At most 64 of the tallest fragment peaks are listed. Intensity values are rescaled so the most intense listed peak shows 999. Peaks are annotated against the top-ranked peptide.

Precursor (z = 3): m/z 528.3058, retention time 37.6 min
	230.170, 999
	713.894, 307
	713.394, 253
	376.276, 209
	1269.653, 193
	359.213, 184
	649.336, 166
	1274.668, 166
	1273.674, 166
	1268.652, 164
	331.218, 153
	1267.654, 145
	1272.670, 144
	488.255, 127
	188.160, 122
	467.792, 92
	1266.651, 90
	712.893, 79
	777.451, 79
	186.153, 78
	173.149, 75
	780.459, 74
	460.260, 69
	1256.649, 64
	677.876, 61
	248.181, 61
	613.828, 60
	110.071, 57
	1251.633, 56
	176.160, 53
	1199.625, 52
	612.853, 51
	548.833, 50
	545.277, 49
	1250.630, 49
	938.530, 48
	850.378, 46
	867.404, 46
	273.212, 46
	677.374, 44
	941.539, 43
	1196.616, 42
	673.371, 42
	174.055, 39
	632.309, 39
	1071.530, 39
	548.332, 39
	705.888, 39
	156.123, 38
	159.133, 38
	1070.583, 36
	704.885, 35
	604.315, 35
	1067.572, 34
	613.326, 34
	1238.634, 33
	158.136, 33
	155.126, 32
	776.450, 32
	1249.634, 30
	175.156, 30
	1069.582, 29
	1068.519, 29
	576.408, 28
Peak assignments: y1+ = 376.276; y5++ = 548.332; y6++ = 612.853; b1+ = 359.213; b2+ = 488.255; b3+ = 545.277; b4+ = 632.309; b5+ = 850.378; b6++ = 604.315; y3-NH3++ = 467.792; a1+ = 331.218; a2+ = 460.260; cleaved tag = 230.170; y5++ M+1 = 548.833
Likeliest peptide: [TMT6plex]-EEGSW[Dioxidation]K[TMT6plex]K[TMT6plex]
Probability correct: 0.90
Monoisotopic mass: 1581.8971 Da | Backbone bonds with an ion: 6 of 6 | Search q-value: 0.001 | Protein match: Sodium/potassium-transporting ATPase subunit beta-1 (Atp1b1, P14094) | Residues: 8-14 | Organism: Mus musculus | Residues the ladder does not order: none

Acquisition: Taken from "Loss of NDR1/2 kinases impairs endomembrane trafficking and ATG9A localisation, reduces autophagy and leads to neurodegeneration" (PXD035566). The sample was obtained from Mus musculus. Recorded for this sample: strain: C57BL/6J background; material: hippocampus; time: postnatal day 20; extract: total proteome (phospho-enrichment flow-through), high-pH reversed-phase fraction; tmt mix: 5 control and 5 Ndr1/2 double knockout hippocampi; fraction: high-pH fraction 4. For digestion, trypsin was used. Note that the data were acquired on Orbitrap Eclipse with HCD fragmentation.